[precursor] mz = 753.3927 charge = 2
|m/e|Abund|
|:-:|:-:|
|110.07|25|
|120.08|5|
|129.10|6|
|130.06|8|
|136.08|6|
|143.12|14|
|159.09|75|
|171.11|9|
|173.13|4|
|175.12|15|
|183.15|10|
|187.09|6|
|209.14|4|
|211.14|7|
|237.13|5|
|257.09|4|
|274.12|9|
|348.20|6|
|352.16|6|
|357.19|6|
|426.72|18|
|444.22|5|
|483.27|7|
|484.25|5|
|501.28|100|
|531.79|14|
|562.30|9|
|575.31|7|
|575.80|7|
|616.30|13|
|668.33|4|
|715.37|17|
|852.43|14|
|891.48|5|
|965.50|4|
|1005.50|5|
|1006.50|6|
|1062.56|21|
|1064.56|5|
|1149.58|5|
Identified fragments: none made
Suggested sequence: unidentified

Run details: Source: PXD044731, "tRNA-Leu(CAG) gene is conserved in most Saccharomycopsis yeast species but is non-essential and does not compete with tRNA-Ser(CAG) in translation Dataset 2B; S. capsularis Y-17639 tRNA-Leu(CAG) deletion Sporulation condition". Biological source: Saccharomycopsis capsularis. The sample: strain: NRRL Y-17639; genotype: tRNA-Leu(CAG) deletion; material: cells; treatment: sporulation condition; medium: YM agar; time: 24 days at 25 °C. Proteolytic enzyme: trypsin. Instrument and fragmentation method: Q Exactive, HCD.